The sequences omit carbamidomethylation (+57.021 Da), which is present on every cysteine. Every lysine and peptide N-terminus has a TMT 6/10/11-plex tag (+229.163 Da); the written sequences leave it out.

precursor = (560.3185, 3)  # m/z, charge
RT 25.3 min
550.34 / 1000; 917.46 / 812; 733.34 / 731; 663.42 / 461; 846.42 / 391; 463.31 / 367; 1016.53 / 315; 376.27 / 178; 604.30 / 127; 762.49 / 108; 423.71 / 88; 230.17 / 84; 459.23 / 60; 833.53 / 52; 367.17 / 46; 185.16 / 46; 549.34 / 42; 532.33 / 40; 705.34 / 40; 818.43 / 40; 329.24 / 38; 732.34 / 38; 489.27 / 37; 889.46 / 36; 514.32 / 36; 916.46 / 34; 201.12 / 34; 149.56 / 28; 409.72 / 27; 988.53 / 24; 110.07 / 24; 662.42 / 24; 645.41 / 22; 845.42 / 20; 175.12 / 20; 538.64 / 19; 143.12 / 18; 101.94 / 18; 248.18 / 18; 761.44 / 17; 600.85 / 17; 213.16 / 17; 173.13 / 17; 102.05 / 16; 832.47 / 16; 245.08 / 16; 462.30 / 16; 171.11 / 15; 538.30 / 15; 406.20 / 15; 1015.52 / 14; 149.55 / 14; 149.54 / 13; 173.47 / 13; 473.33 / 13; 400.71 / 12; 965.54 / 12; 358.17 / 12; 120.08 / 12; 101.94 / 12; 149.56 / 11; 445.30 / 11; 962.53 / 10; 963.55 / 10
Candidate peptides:
* VCDEIAVISSK: 0.99
Mods: only the fixed ones; Formula: C67[13C]8H129N15[15N]2O23S; Calculated mass: 1677.9377 Da; Backbone bonds with an ion: 10 of 10; Protein match: 40S ribosomal protein S17-like protein (CTHT_0037790, G0S871); Stretches of unproven order: none
Marked peaks: 376.27: y1, 463.31: y2, 550.34: y3, 663.42: y4, 762.49: y5, 833.53: y6, 329.24: b1, 489.27: b2, 604.30: b3, 733.34: b4, 846.42: b5, 917.46: b6, 1016.53: b7, 445.30: y2-H2O, 532.33: y3-H2O, 645.41: y4-H2O, 705.34: a4, 818.43: a5, 889.46: a6, 988.53: a7, 143.12: internal AV-CO, 171.11: internal AV, 173.13: internal IS-CO, 185.16: internal VI-CO, 201.12: internal IS, 213.16: internal VI, 245.08: internal DE, 102.05: imm(E), 230.17: tag ion

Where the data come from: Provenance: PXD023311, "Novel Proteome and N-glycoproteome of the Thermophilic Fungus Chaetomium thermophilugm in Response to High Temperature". Organism(s): Thermochaetoides thermophila. Sample conditions: strain: CGMCC 3.17990; material: mycelium; medium: CCM medium; time: 3 days growth; temperature: 30, 50 and 55 °C mixed in one TMT set; fraction: 17. The digest was prepared with trypsin. Peptides were fragmented with HCD and the spectra were recorded on Q Exactive Plus.